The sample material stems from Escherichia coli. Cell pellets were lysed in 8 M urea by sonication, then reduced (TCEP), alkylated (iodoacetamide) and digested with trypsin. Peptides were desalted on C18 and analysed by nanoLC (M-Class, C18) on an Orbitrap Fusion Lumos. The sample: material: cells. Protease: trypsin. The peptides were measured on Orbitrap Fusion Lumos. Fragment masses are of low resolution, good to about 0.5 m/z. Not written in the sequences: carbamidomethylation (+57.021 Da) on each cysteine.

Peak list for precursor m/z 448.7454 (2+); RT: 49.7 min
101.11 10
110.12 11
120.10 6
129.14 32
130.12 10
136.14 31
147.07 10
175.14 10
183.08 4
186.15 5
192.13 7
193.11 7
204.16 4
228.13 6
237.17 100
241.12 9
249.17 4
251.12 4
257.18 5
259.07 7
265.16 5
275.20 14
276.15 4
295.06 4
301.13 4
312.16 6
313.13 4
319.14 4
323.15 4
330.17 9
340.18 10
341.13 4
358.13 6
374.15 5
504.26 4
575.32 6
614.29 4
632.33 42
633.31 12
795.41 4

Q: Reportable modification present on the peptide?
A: Negative.

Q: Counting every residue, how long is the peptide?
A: The peptide has 9 residues.

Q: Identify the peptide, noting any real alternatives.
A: TYGGGSVKK (almost certain)

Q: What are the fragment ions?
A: 129.14: y1-H2O | 136.14: imm Y | 147.07: y1 | 237.17: a2 | 257.18: y2-H2O | 265.16: b2 | 275.20: y2 | 374.15: y3 | 575.32: y6 | 614.29: y7-H2O | 632.33: y7 | 633.31: y7 isotope | 795.41: y8

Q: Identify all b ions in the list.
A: b2.

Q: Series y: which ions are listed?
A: y1, y2, y3, y6, y7 and y8.

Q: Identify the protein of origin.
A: NADPH-dependent aldehyde reductase YqhD (yqhD, Q46856), residues 35 to 43.